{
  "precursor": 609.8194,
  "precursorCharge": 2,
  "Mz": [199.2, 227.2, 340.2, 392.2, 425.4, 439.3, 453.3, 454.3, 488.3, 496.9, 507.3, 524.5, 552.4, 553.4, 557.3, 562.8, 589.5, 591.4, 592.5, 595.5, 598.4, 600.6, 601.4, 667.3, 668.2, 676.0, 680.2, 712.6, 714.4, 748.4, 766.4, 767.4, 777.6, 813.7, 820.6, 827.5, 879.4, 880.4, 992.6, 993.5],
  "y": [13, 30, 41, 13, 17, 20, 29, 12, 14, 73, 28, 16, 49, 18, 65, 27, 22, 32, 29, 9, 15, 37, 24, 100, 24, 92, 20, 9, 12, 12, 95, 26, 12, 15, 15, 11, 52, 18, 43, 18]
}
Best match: LLLLVC[+57.0215]DGC[+57.0215]R [very high, 99%]
Modified residues: carbamidomethylation on C6 and carbamidomethylation on C9
Chemical formula: C51H91N15O15S2
Calculated monoisotopic mass: 1217.6260 Da
Precursor mass error: -1.5 ppm
Share of listed intensity explained: 63%
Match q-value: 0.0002
Protein's organism: Chlamydomonas reinhardtii
Observed mass: 1217.624 Da
Assigned peaks:
y3: 392.2
y4: 507.3
y5: 667.3
y6: 766.4
y7: 879.4
y8: 992.6
y8²⁺: 496.9
b2: 227.2
b3: 340.2
b4: 453.3
b5: 552.4
b6: 712.6
b7: 827.5
a2: 199.2
a4: 425.4
a5: 524.5
prec-H2O²⁺: 600.6
b5 isotope: 553.4
y5 isotope: 668.2
y6 isotope: 767.4
y7 isotope: 880.4
y8 isotope: 993.5

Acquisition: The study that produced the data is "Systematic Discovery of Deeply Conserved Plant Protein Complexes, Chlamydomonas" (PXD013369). The sample comes from Chlamydomonas reinhardtii. Recorded for this sample: run type: fraction series; strain: UTEX 2337 (cell wall-less); material: whole cells; extract: nuclear extract (CelLytic PN kit); method: size exclusion fractionation (BioSep-SEC-s4000), Orbitrap Fusion; fraction: 27. Enzymatic digestion was performed using trypsin. Expect fragment mass errors of up to 0.5 m/z.